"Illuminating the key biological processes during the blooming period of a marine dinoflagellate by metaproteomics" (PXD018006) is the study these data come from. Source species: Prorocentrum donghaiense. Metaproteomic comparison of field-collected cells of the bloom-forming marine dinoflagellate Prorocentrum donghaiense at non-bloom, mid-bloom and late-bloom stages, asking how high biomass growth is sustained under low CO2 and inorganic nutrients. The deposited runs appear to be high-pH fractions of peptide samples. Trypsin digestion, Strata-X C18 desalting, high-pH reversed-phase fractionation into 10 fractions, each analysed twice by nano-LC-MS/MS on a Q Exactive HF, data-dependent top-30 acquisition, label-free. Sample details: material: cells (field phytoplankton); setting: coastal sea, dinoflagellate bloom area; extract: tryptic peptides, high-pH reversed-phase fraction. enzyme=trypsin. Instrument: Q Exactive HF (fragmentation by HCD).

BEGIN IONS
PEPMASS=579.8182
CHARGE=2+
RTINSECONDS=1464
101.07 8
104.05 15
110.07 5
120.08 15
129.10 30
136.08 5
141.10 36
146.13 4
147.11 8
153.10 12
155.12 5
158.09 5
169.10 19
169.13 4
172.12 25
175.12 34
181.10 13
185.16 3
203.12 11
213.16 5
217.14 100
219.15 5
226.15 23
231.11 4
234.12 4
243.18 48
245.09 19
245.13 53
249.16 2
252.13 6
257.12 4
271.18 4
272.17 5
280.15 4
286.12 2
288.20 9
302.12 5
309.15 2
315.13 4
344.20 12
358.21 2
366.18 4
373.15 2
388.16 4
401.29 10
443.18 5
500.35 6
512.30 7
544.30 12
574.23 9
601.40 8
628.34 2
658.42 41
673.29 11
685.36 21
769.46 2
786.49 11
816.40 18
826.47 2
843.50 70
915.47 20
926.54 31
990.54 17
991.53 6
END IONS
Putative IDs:
#1 APM(ox)GQGTVLLR (0.99)
Modified residues: oxidation on M3 | Elemental formula: C49H87N15O15S | Error: -0.7 ppm | Explained intensity: 39% | Bonds covered: 10 of 10 | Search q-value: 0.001 | From protein: Large ribosomal subunit protein uL15/eL18 domain-containing protein (PCOR1329_LOCUS56348, A0ABN9VDK4) | Position in protein: 128-138
Peaks accounted for:
ion	m/z
imm Q	101.07
imm M	104.05
a2+	141.10
y1-NH3+	158.09
b2+	169.10
y1+	175.12
b3-CH4SO+	252.13
y2-NH3+	271.18
y2+	288.20
PM(ox)G internal	302.12
b4-CH4SO+	309.15
b4+	373.15
y3+	401.29
y4+	500.35
y10++	544.30
y5+	601.40
y6+	658.42
y7-NH3+	769.46
y7+	786.49
y8-NH3+	826.47
y8+	843.50
y9-CH4SO+	926.54
y9+	990.54